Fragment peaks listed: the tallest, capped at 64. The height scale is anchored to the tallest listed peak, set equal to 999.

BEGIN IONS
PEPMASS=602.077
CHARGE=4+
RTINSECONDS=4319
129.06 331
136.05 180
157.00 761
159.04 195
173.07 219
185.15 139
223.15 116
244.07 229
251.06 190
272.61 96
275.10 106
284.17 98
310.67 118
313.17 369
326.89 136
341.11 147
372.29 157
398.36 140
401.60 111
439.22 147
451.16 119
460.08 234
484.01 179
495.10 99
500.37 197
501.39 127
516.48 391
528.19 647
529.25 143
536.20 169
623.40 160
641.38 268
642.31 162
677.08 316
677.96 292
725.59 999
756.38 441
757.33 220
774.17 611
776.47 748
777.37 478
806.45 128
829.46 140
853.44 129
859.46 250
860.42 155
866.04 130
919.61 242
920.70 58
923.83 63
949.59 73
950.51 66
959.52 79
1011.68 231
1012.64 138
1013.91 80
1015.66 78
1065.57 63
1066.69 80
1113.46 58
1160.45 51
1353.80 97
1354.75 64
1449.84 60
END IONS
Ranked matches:
1. RNGSLLDCPPPEDPTIAQLLKK (prob. 99%)
Modified residues: none | Formula: C105H177N29O33S | Calculated monoisotopic mass: 2404.2784 Da | Share of listed intensity explained: 45% | From protein: Phosphoinositide 3-kinase regulatory subunit 4 (Pik3r4, Q8VD65) | Protein's organism: Mus musculus | Neutral mass: 2404.279 Da | Stretches of unproven order: R1-N2, G3-L5, P11-D13, P14-I16, A17-Q18
Peak identities: 275.10 [y2], 501.39 [y4], 1011.68 [y9], 677.08 [y12++], 1449.84 [y13], 725.59 [y13++], 484.01 [y13+++], 774.17 [y14++], 516.48 [y14+++], 136.05 [b2++], 528.19 [b5], 641.38 [b6], 756.38 [b7], 859.46 [b8], 853.44 [b16++], 623.40 [b6-H2O], 129.06 [y1-H2O or a1], 529.25 [b5 13C], 757.33 [b7 13C], 860.42 [b8 13C], 1012.64 [y9 13C]

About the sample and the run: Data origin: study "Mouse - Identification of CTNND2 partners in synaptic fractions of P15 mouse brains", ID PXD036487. Origin (species): Mus musculus. The sample: strain: Swiss; material: brain synaptic membrane fraction; time: postnatal day 15. The proteins had been digested by trypsin. Acquired on Orbitrap Fusion with HCD. Fragment masses are of low resolution, good to about 0.5 m/z.